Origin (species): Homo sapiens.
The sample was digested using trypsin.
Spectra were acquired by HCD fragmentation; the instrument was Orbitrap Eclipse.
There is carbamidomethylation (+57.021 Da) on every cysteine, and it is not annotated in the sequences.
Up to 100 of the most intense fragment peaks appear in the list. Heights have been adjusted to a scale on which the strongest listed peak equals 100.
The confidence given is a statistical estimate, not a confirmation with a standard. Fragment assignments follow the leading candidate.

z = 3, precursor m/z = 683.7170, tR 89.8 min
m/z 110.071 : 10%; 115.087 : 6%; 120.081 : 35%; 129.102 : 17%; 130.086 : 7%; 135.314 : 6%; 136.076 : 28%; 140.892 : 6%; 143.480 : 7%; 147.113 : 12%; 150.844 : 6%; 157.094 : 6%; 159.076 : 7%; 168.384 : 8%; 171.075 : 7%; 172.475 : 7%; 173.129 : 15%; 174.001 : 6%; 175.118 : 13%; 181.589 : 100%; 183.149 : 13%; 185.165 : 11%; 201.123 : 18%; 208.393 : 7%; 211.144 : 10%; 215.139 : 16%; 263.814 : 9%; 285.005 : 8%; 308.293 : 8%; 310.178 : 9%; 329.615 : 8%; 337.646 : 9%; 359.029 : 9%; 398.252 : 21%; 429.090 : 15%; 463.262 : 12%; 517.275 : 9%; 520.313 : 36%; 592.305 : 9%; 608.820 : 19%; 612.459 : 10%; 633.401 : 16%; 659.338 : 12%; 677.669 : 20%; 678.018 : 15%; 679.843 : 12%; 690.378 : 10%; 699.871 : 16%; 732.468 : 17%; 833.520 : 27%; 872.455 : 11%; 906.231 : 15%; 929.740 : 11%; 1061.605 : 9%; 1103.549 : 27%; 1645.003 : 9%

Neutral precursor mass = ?
By the relation M = (m/z − 1.00728) × 3, M is 2048.129 Da.

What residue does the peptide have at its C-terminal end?
Lysine (K).

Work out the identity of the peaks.
ion	m/z
y1 +K	147.113
y2 +Y	310.178
y4 +PI	520.313
y5 +L	633.401
y6 +V	732.468
y7 +T	833.520
y9 +DI	1061.605
b3 +RLQ	398.252
b9	1103.549
b10++ +I	608.820
b11++ +T	659.338
y1-H2O	129.102
y1-NH3	130.086
b12-H2O++	699.871
imm. Y	136.076

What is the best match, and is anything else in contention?
RLQPQTTYDITVLPIYK, 99%